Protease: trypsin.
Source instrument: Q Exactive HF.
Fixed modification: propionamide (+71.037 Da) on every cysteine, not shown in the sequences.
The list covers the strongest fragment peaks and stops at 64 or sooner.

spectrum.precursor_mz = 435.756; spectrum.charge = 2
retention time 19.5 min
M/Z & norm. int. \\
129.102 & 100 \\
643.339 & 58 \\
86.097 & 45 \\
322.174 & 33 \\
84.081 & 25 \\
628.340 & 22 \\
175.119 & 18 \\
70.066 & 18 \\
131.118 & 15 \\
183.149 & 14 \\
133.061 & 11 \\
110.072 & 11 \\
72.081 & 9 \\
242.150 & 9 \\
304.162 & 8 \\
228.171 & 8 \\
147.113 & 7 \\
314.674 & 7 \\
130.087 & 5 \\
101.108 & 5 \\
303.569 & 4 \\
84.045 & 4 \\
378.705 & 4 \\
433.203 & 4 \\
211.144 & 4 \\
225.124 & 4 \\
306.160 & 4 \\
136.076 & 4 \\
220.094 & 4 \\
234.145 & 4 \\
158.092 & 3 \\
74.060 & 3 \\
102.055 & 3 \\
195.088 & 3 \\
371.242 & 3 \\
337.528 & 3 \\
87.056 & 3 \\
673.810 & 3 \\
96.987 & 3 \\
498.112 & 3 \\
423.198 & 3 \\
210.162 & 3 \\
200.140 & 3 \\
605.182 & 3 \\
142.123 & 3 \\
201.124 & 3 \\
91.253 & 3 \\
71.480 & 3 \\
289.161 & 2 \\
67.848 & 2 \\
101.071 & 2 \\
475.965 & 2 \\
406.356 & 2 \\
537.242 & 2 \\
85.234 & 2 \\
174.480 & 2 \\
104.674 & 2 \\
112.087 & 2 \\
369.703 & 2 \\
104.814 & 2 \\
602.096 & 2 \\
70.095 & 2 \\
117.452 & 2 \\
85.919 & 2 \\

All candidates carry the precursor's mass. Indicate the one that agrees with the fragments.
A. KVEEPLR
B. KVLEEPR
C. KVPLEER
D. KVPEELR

(C)

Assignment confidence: 90%
Interpreted peaks: immonium P (70.07), immonium V (72.08), immonium E-H2O (84.05), immonium K-NH3 (84.08), immonium L/I (86.10), a1 (101.11), immonium E (102.06), immonium R-NH3 (112.09), y1-NH3 (158.09), y1 (175.12), b2-H2O (210.16), b2-NH3 (211.14), b2 (228.17), y2 (304.16), y5^2+ (322.17), y3 (433.20), y5 (643.34)